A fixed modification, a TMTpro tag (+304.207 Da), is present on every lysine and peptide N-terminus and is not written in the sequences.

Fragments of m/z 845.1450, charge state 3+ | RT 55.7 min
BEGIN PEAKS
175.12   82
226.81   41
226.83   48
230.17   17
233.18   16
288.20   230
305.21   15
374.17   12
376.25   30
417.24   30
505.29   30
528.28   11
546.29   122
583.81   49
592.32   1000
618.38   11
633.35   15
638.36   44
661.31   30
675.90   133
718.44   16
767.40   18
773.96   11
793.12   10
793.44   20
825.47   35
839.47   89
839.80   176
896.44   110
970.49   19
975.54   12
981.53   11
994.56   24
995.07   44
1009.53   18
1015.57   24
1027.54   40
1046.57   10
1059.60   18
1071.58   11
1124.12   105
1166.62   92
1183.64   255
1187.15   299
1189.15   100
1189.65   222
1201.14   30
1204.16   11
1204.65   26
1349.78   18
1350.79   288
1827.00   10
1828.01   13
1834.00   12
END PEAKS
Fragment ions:
y_10++ 592.32
b_7 1350.79
y_10 1183.64
y_2 288.20
parent-NH3+++ M+1 839.80
b_7++ 675.90
y_4 546.29
y_10-NH3 1166.62
parent-NH3+++ 839.47
y_1 175.12
y_10-NH3++ 583.81
PVIGRD internal 638.36
b_13++ M+1 995.07
b_2 505.29
b_1 376.25
y_5 661.31
y_3 417.24
b_13++ 994.56
y_8-NH3 970.49
GKLD internal 718.44
b_3 633.35
whole tag 305.21
b_9++ 773.96
b_6++ 618.38
y_4-H2O 528.28
Putative peptide: AEQGKLDPVIGRDEEIR (0.99)
Modified residues: only the fixed ones; Precursor mass error: -1.0 ppm; Cleavages seen: 11 of 16

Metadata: Proteins were proteolysed with trypsin. MS/MS acquired on Orbitrap Fusion Lumos.